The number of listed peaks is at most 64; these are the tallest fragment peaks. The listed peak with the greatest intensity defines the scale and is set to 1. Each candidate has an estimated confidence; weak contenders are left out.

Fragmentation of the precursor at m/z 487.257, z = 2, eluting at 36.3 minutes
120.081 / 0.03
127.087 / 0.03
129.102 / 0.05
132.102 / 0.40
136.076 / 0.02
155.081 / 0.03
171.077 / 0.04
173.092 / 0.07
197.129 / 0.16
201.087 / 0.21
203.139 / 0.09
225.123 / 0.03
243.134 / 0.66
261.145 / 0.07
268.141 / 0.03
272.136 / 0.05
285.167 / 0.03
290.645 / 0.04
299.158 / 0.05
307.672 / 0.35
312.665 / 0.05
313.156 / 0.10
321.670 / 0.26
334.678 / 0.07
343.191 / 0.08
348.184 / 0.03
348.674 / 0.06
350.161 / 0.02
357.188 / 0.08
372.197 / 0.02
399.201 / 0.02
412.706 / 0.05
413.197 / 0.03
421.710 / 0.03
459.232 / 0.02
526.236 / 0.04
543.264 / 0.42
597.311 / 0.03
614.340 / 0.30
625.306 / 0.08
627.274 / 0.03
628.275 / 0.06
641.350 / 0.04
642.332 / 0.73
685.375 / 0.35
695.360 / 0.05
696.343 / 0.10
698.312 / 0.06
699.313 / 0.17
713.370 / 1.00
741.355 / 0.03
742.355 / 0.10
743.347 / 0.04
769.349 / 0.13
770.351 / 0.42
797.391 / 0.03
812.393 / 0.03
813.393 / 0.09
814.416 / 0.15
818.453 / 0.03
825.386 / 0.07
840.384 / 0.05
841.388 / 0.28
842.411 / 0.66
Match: QRSGNVAEL [99%]
Mods: none
Formula: C39H68N14O15
Calculated monoisotopic mass: 972.4989 Da
Intensity explained: 69%
Cleavages seen: 6 of 8
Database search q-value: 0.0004
Source protein: Nuclear autoantigenic sperm protein (NASP, P49321)
Residues: 660-668
Protein's organism: Homo sapiens
Fragment matches: 132.102 = y1 +L, 261.145 = y2 +E, 285.167 = b2 +QR, 372.197 = b3 +S, 543.264 = b5 +GN, 272.136 = b5^2, 642.332 = b6 +V, 321.670 = b6^2, 713.370 = b7 +A, 357.188 = b7^2, 842.411 = b8 +E, 421.710 = b8^2, 243.134 = y2-H2O, 268.141 = b2-NH3, 526.236 = b5-NH3, 625.306 = b6-NH3, 312.665 = b6-H2O^2, 313.156 = b6-NH3^2, 695.360 = b7-H2O, 696.343 = b7-NH3, 348.184 = b7-H2O^2, 348.674 = b7-NH3^2, 825.386 = b8-NH3, 412.706 = b8-H2O^2, 413.197 = b8-NH3^2, 614.340 = a6, 685.375 = a7, 814.416 = a8, 173.092 = int AE-CO, 201.087 = int AE
Apparently also in the isolation window: RPEEDAAAL (2+), giving 203.139 = y2, 627.274 = b5, 698.312 = b6, 769.349 = b7, 840.384 = b8

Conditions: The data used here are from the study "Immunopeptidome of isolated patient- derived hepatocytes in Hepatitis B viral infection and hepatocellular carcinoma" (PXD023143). Biological source: Homo sapiens. Recorded for this sample: extract: HLA-I bound peptides (immunoprecipitation). Peptides analyzed as is, no protease digest. Fragmentation was carried out by HCD, with Orbitrap Fusion Lumos as the instrument.